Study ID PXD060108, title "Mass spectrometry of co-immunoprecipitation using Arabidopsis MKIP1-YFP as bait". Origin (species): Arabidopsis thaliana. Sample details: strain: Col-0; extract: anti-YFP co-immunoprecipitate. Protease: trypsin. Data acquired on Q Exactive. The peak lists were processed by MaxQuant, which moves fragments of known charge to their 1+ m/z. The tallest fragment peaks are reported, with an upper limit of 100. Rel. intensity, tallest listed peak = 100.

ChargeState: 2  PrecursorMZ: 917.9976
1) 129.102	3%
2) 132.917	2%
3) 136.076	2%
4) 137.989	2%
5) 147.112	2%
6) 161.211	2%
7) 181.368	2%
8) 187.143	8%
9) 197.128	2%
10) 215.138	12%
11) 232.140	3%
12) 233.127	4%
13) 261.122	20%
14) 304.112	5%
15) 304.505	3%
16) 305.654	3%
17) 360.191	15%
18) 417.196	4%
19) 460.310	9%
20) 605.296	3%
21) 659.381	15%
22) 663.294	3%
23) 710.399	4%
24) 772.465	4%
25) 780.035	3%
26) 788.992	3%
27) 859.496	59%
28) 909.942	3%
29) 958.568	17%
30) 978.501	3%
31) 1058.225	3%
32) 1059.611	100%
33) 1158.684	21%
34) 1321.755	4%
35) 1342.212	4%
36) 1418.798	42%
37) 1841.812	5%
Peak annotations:
* 136.08 = imm. Y
* 187.14 = a(2)
* 197.13 = b(2)-H2O
* 215.14 = b(2)
* 232.14 = y(2)
* 233.13 = internal PY-CO
* 261.12 = internal PY
* 304.11 = internal TSD
* 360.19 = internal PYV
* 417.20 = b(4)
* 659.38 = y(7)
* 772.47 = y(8)
* 859.50 = y(9)
* 958.57 = y(10)
* 1059.61 = y(11)
* 1158.68 = y(12)
* 1418.80 = y(14)
Proposed sequence: ITSDPYVTVSISGAVIGR - firm
Elemental formula: C81H135N21O27 | Precursor error: -1.6 ppm | Matched intensity: 83% | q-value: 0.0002 | Precursor neutral mass: 1833.981 Da | Order taken from the database: I1-T2, S3-D4, P5-Y6, S12-I16, G17-R18